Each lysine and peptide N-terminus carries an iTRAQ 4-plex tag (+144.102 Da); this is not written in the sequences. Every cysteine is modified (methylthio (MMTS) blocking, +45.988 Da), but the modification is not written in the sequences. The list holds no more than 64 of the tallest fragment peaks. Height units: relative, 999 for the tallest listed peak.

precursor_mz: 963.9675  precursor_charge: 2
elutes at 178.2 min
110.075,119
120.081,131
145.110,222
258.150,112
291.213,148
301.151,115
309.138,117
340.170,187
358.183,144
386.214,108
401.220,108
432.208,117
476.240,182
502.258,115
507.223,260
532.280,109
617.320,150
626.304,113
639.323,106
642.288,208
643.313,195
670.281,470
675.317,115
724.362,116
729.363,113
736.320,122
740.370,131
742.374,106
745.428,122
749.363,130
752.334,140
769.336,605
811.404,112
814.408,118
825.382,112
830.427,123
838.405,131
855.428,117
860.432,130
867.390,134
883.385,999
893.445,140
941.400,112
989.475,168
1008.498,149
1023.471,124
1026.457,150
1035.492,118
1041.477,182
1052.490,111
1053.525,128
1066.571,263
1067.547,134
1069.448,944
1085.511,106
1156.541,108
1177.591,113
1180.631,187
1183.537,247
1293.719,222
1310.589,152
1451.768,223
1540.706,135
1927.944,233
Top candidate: VCNYVNWIQQTIAAN
Assignment confidence: 90%
Mods: only the fixed ones
Chemical formula: C82[13C]3H131N22[15N]O24S2
Monoisotopic mass: 1925.9250 Da
Mass error: -2.3 ppm
Bonds covered: 6 of 14
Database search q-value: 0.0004
Precursor neutral mass: 1925.920 Da
Peak labels:
110.075,119 [?]
120.081,131 [?]
145.110,222 [intact tag]
258.150,112 [?]
291.213,148 [?]
301.151,115 [?]
309.138,117 [?]
340.170,187 [?]
358.183,144 [?]
386.214,108 [?]
401.220,108 [?]
432.208,117 [?]
476.240,182 [?]
502.258,115 [?]
507.223,260 [b(3)]
532.280,109 [?]
617.320,150 [y(6)]
626.304,113 [?]
639.323,106 [?]
642.288,208 [?]
643.313,195 [?]
670.281,470 [b(4)]
675.317,115 [?]
724.362,116 [?]
729.363,113 [?]
736.320,122 [?]
740.370,131 [?]
742.374,106 [?]
745.428,122 [?]
749.363,130 [?]
752.334,140 [b(5)-NH3]
769.336,605 [b(5)]
811.404,112 [?]
814.408,118 [?]
825.382,112 [?]
830.427,123 [?]
838.405,131 [?]
855.428,117 [?]
860.432,130 [?]
867.390,134 [?]
883.385,999 [b(6)]
893.445,140 [?]
941.400,112 [?]
989.475,168 [?]
1008.498,149 [?]
1023.471,124 [?]
1026.457,150 [?]
1035.492,118 [?]
1041.477,182 [?]
1052.490,111 [?]
1053.525,128 [?]
1066.571,263 [?]
1067.547,134 [?]
1069.448,944 [b(7)]
1085.511,106 [?]
1156.541,108 [?]
1177.591,113 [?]
1180.631,187 [?]
1183.537,247 [?]
1293.719,222 [?]
1310.589,152 [b(9)]
1451.768,223 [?]
1540.706,135 [?]
1927.944,233 [?]

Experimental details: Sampled organism(s): Acidithiobacillus ferrooxidans ATCC 53993. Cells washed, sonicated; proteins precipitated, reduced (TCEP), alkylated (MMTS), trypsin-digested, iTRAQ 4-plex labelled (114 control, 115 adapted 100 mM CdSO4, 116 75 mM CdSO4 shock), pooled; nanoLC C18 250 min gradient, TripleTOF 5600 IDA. Sample conditions: strain: ATCC 53993; material: cells; itraq mix: control (114), adapted to 100 mM CdSO4 (115), 60 min shock in 75 mM CdSO4 (116). Protein digestion was performed with trypsin. Acquired on TripleTOF 5600.